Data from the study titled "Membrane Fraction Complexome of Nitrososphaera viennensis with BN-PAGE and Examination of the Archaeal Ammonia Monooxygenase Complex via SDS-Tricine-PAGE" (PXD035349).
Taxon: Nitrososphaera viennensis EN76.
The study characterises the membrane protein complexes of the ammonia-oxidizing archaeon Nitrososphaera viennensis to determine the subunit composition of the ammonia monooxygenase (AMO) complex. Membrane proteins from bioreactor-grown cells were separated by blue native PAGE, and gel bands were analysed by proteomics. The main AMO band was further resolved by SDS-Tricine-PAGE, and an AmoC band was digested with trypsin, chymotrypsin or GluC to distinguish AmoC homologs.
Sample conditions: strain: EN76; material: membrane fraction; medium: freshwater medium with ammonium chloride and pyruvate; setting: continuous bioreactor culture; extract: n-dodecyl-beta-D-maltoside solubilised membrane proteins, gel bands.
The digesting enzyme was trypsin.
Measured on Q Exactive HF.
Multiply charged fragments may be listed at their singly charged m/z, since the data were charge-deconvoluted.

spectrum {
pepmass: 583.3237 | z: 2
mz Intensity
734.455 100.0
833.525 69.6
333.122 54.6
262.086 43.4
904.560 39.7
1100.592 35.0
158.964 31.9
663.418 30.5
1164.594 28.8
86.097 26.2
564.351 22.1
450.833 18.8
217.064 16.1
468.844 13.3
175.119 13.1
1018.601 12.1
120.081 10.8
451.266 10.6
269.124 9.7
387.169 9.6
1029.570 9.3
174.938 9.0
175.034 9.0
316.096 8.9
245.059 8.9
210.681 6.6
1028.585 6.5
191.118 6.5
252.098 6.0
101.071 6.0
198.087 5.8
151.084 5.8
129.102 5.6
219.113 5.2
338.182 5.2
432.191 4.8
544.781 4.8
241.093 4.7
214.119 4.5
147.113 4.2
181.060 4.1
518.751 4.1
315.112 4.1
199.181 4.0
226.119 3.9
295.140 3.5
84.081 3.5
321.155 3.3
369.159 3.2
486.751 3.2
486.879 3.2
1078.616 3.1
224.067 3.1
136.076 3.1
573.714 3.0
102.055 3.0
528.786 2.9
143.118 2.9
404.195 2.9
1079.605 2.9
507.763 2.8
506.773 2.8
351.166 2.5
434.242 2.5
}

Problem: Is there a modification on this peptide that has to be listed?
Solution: The answer is yes: oxidation on M1.

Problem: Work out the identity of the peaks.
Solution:
175.119: y1
338.182: y2
451.266: y3
564.351: y4
663.418: y5
734.455: y6
833.525: y7
904.560: y8
1018.601: y9
262.086: b2
333.122: b3
432.191: b4
321.155: y2-NH3
434.242: y3-NH3
198.087: b2-CH4SO
245.059: b2-NH3
269.124: b3-CH4SO
315.112: b3-H2O
316.096: b3-NH3
404.195: a4
86.097: imm L/I
136.076: imm Y

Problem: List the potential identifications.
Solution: M(ox)NAVAVLLYR (99%)

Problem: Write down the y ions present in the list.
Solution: y1, y2, y3, y4, y5, y6, y7, y8 and y9.

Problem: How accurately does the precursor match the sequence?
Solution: The error is +0.3 ppm relative to the theoretical m/z of 583.3235.